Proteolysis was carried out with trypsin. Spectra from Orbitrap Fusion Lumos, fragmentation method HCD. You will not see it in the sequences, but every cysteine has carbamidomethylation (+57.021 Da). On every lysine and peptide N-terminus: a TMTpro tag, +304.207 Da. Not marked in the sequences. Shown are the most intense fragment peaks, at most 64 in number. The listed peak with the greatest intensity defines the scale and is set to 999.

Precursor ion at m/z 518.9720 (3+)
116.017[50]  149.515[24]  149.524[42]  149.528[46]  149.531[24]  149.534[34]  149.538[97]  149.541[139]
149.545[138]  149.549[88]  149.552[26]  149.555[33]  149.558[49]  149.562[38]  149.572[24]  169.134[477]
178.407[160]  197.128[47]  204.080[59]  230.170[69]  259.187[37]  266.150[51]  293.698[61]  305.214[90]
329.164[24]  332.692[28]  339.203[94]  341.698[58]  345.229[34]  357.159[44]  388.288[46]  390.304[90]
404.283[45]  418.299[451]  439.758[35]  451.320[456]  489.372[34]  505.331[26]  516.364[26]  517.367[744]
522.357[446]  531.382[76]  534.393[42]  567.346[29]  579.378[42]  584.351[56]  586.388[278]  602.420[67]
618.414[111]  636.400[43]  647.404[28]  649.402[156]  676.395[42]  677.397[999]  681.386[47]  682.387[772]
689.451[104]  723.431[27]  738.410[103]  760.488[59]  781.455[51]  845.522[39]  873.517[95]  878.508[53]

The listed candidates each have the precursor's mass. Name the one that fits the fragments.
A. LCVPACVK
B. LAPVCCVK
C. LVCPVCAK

C, LVCPVCAK.

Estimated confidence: confident
Fragment ions: 169.134 -> internal-PV-CO, 197.128 -> internal-PV, 305.214 -> cleaved tag, 341.698 -> y3^2+, 357.159 -> internal-VCP, 390.304 -> a1, 418.299 -> b1, 439.758 -> y5^2+, 451.320 -> y1, 489.372 -> a2, 505.331 -> y2-NH3, 517.367 -> b2, 522.357 -> y2, 649.402 -> a3, 677.397 -> b3, 682.387 -> y3, 781.455 -> y4, 845.522 -> a5, 873.517 -> b5, 878.508 -> y5